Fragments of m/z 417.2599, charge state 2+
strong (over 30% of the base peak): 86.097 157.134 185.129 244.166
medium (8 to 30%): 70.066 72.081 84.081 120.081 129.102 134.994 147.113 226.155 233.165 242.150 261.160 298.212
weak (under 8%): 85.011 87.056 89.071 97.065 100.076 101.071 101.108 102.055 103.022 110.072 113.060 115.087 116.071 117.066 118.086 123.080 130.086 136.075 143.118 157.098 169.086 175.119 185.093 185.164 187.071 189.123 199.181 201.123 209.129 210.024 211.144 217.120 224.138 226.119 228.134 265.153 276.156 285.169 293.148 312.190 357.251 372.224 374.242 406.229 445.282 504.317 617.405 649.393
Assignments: y1 (147.113), y2 (276.156), y5 (649.393), b2 (185.129), b3 (298.212), b4 (445.282), y1-H2O (129.102), y1-NH3 (130.086), a2 (157.134), int LF-CO (233.165), int LF (261.160), int LFI (374.242), imm(K-NH3) (84.081), imm(L/I) (86.097), imm(K) (101.108), imm(E) (102.055), imm(F) (120.081)
Assignment: IALFIEK
Estimated confidence: very weak, 35%
Other contenders: IAIEFIK - very weak, 15%
Different peptides fit this precursor.
Neutral mass: 832.505 Da

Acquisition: Species in the dataset: Chlamydomonas reinhardtii and Saccharomyces cerevisiae. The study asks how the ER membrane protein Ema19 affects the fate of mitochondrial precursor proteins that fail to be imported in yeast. Conditions of this sample: material: cell lysate; medium: full medium with 2% glucose; extract: GFP-Trap co-immunoprecipitation, on-bead tryptic digest. Proteolysis was carried out with trypsin. Instrument of acquisition: Q Exactive HF. Peaks come from MaxQuant's processed lists, in which most multiply charged fragments are given as 1+.